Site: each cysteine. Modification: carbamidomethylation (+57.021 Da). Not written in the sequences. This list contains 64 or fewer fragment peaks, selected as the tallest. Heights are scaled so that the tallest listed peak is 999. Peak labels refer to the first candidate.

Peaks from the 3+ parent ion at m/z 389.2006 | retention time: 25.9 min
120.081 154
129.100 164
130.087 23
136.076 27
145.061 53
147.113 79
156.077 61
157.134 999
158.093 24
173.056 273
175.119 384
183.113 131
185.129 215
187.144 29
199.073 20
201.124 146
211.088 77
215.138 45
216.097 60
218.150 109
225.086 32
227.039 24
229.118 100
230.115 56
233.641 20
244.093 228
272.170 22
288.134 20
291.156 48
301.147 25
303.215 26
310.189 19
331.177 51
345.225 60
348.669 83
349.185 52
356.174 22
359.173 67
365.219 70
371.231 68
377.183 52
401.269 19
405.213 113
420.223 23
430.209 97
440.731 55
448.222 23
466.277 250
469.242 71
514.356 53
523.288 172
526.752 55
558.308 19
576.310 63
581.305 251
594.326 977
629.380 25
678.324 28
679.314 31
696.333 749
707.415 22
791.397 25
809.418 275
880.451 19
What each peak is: 175.119 y1 +R, 303.215 y2 +K, 466.277 y3 +Y, 233.641 y3^2, 581.305 y4 +D, 291.156 y4^2, 696.333 y5 +D, 348.669 y5^2, 809.418 y6 +I, 405.213 y6^2, 880.451 y7 +A, 440.731 y7^2, 469.242 y8^2 +G, 526.752 y9^2 +D, 229.118 b2 +LD, 158.093 y1-17, 678.324 y5-18, 679.314 y5-17, 791.397 y6-18, 201.124 a2, 244.093 int. DGA, 136.076 Y immonium
Top candidate: LDGAIDDYKR [0.99]
Modifications: none
Molecular formula: C50H80N14O18
Calculated mass: 1164.5775 Da
Precursor mass error: +2.1 ppm
Bond coverage: 9 of 9
Protein: Uncharacterized protein (BruAb1_1798, Q57B70)
Protein positions: 197-206
Measured neutral mass: 1164.580 Da
Stretches of unproven order: none

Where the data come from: The sample was prepared from Brucella abortus. Sample conditions: strain: 104-M; material: cells. Proteins were cut into peptides with trypsin. Tandem mass spectra were obtained on Q Exactive.